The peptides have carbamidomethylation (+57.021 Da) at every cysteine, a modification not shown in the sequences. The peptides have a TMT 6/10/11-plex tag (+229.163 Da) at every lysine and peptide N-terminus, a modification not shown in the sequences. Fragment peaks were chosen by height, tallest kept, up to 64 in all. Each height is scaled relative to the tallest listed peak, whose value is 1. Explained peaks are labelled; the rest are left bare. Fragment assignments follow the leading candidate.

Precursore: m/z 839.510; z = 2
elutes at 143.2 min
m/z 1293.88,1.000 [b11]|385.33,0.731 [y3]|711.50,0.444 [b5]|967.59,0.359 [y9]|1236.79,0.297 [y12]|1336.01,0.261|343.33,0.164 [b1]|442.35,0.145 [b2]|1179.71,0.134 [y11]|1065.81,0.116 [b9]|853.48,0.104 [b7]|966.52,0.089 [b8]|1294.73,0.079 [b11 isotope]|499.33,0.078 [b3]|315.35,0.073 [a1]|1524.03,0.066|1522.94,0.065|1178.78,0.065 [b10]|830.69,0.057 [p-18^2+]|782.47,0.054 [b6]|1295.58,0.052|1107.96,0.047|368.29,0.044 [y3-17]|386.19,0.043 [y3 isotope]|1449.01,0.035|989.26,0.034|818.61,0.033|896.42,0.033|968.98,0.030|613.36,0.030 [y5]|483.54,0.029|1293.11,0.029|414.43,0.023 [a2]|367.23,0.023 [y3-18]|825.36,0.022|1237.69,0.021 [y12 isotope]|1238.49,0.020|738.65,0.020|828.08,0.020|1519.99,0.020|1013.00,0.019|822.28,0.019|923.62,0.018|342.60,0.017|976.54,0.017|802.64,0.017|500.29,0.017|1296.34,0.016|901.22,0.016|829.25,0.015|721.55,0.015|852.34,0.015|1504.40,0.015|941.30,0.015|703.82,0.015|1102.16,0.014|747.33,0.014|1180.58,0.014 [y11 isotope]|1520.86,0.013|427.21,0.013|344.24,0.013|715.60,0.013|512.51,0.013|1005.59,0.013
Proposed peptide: LVGPDAALVIDPLR - 0.99
Taxon: Paratrimastix pyriformis | Peptide ends: one end was not made by the enzyme

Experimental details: Sample species: Paratrimastix pyriformis. Conditions of this sample: material: cells; tmt channels: differential centrifugation subcellular fractions (LOPIT). Enzyme: trypsin. MS/MS on Orbitrap Fusion, fragmentation by CID. Fragment masses are of low resolution, good to about 0.5 m/z.